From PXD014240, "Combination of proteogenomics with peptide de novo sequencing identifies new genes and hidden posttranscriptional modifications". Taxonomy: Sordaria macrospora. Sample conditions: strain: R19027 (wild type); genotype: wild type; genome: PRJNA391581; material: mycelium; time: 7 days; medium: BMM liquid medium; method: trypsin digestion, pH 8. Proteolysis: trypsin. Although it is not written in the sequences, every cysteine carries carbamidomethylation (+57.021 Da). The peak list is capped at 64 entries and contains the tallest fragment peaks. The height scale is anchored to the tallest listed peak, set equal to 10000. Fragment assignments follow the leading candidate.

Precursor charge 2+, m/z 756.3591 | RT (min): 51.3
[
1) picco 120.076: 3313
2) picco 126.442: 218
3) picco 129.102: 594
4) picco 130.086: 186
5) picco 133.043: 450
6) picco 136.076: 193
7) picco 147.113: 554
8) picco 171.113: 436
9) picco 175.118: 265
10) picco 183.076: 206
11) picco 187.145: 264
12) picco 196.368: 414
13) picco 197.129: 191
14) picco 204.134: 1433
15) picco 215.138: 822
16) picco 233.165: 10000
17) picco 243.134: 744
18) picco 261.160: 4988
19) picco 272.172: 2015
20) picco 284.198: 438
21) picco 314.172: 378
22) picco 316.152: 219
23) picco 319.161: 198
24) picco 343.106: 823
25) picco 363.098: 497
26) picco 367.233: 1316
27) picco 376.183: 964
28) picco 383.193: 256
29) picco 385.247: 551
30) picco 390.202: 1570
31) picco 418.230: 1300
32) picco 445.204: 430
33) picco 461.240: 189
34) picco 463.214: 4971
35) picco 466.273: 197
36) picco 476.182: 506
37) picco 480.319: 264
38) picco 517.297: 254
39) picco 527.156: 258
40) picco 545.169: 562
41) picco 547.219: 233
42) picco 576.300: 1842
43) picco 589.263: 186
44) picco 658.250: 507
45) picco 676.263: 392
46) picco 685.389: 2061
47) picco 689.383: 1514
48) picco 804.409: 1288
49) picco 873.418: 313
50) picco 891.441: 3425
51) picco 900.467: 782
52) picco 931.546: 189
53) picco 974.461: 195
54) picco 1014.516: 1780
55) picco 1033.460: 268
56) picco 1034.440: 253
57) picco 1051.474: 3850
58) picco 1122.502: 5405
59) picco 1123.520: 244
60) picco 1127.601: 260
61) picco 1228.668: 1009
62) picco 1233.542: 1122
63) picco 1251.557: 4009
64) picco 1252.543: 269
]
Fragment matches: 147.113 [y1 +K]; 204.134 [y2 +G]; 319.161 [y3 +D]; 376.183 [y4 +G]; 463.214 [y5 +S]; 576.300 [y6 +I]; 689.383 [y7 +L]; 804.409 [y8 +D]; 891.441 [y9 +S]; 1051.474 [y10 +C]; 1122.502 [y11 +A]; 1251.557 [y12 +E]; 261.160 [b2 +FL]; 390.202 [b3 +E]; 461.240 [b4 +A]; 129.102 [y1-H2O]; 130.086 [y1-NH3]; 445.204 [y5-H2O]; 1033.460 [y10-H2O]; 1034.440 [y10-NH3]; 1233.542 [y12-H2O]; 233.165 [a2]; 215.138 [int(LE-CO)]; 243.134 [int(LE)]; 314.172 [int(LEA)]; 316.152 [int(SDL)]; 363.098 [int(CSD)]; 476.182 [int(CSDL)]; 133.043 [C(cam) immonium]
Leading candidate: FLEACSDLISGDGK, confident
Modified residues: only the fixed ones
Bond coverage: 12 of 13
Protein match: Asl1-like glycosyl hydrolase catalytic domain-containing protein (SMACR_07269, A0A8S8ZTB0)
Organism: Sordaria macrospora